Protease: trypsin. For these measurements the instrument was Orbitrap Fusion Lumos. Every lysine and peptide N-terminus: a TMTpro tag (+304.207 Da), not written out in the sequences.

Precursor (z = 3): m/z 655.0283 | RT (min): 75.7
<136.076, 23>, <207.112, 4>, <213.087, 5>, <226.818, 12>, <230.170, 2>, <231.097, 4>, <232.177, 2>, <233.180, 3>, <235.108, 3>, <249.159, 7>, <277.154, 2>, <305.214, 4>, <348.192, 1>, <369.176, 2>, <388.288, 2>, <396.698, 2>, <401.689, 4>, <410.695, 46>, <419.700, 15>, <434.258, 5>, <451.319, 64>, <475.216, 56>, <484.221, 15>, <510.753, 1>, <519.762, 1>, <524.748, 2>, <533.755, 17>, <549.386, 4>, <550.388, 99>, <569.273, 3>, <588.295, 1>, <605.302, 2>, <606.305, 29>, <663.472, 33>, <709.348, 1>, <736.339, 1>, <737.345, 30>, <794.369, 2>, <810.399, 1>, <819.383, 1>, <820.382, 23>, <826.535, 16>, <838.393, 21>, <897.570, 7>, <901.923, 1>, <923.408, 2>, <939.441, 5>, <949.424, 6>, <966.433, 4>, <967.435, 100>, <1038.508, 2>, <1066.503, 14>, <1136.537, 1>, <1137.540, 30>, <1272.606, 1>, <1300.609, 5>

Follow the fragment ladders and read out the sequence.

The precursor, m/z 655.0283 with charge state 3+, has neutral mass 1962.063 Da.

y ions in order from the C-terminus, measured from water plus a proton (19.018):
y1 451.319: +432.301 = K(+304.21)
y2 550.388: +99.069 = V
y3 663.472: +113.084 = L/I
y4 826.535: +163.063 = Y
y5 897.570: +71.035 = A
What is left from the last y ion to MH+: 1065.50 = unidentified residues

b series, read from the N-terminus, beginning at a proton (1.007):
b1 434.258: +433.251 = E with the terminal +304.21
b3 606.305: +172.047 = a gap that fits D + G (order open)
b4 737.345: +131.040 = M
b5 838.393: +101.048 = T
b6 967.435: +129.042 = E
b7 1066.503: +99.068 = V
b8 1137.540: +71.037 = A
b9 1300.609: +163.069 = Y
Between the last b ion and the whole peptide (MH+ - H2O): 644.45 = unidentified residues

These singly charged ions give only part of the sequence: E[172.047]MTEVAYLVK. Each L may be isoleucine.

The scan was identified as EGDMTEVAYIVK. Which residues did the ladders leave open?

GD weighs 172.048, for the gap of 172.047.
Calculated mass 1962.063 Da; observed 1962.063 Da.

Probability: 99%
Assigned peaks:
136.076,imm Y
207.112,internal AY-CO
213.087,internal TE-H2O
231.097,internal TE
235.108,internal AY
249.159,internal YI-CO
277.154,internal YI
305.214,cleaved tag
348.192,internal AYI
434.258,b1
451.319,y1
550.388,y2
588.295,b3-H2O
606.305,b3
663.472,y3
709.348,a4
737.345,b4
810.399,a5
820.382,b5-H2O
826.535,y4
838.393,b5
897.570,y5
939.441,a6
949.424,b6-H2O
967.435,b6
1038.508,a7
1066.503,b7
1137.540,b8
1272.606,a9
1300.609,b9